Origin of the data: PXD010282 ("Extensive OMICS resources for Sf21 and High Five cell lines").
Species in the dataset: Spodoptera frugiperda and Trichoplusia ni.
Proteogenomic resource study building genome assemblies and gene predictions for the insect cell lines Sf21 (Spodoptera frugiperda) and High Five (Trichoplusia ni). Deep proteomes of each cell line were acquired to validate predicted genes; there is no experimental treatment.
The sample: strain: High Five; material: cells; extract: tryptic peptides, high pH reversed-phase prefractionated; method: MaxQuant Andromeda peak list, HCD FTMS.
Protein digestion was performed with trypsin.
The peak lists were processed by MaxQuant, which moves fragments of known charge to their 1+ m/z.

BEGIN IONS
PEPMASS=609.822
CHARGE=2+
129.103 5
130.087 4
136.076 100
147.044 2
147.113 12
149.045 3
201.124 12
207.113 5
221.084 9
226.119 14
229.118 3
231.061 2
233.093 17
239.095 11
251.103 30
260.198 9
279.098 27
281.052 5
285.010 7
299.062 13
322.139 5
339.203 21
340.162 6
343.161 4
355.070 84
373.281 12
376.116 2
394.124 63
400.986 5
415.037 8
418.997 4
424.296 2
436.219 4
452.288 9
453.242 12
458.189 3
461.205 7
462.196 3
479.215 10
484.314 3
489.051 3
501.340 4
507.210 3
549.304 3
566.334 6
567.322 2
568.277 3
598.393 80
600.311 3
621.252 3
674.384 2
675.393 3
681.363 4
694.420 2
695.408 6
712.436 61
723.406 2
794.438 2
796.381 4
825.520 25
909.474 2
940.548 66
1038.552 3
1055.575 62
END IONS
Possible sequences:
* YDDINPQLLK	0.99
PTMs: none
Formula: C55H87N13O18
Backbone bonds with an ion: 9 of 9
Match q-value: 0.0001
Measured neutral mass: 1217.629 Da
Ion assignments:
- 129.103: y1-H2O
- 130.087: y1-NH3
- 136.076: imm. Y
- 147.113: y1
- 201.124: internal-DI-CO
- 226.119: internal-PQ
- 229.118: internal-DI
- 231.061: internal-DD
- 251.103: a2
- 260.198: y2
- 279.098: b2
- 339.203: internal-PQL
- 340.162: internal-NPQ
- 343.161: internal-DIN
- 373.281: y3
- 376.116: b3-H2O
- 394.124: b3
- 452.288: internal-PQLL
- 458.189: internal-DDIN
- 479.215: a4
- 484.314: y4-NH3
- 501.340: y4
- 507.210: b4
- 598.393: y5
- 621.252: b5
- 695.408: y6-NH3
- 712.436: y6
- 825.520: y7
- 940.548: y8
- 1038.552: y9-NH3
- 1055.575: y9